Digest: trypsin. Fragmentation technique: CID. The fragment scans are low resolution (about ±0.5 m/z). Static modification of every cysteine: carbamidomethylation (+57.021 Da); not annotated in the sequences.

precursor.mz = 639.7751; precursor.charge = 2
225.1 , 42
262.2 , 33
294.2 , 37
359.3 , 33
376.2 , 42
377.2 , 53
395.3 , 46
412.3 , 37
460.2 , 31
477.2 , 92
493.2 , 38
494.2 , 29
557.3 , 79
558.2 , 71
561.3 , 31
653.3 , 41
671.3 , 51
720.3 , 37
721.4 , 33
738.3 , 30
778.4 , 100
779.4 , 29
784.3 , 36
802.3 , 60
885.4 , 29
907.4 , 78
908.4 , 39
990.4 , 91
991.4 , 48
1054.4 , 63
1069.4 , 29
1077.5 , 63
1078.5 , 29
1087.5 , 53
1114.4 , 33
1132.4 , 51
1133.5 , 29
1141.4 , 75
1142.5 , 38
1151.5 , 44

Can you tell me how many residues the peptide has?
11 amino acid residues.

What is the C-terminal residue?
Lysine, written K.

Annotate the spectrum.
[(225.1, "b2"), (262.2, "y2"), (376.2, "y3"), (477.2, "y4"), (653.3, "b6-H2O"), (671.3, "b6"), (721.4, "y6"), (778.4, "y7"), (779.4, "y7 isotope"), (784.3, "b7-H2O"), (802.3, "b7"), (885.4, "b8-H2O"), (907.4, "y8"), (908.4, "y8 isotope"), (1054.4, "y9"), (1114.4, "b10-H2O"), (1132.4, "b10"), (1133.5, "b10 isotope"), (1141.4, "y10"), (1142.5, "y10 isotope")]

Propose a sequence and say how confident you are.
HSM(ox)EGIMTNDK
Assignment confidence: secure
Other possibilities: none found

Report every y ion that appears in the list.
y2, y3, y4, y6, y7, y8, y9 and y10.

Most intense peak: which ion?
The peak at m/z 778.4 is y7: the last 7 residues (GIMTNDK), charge 1+.

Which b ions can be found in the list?
b2, b6, b7 and b10.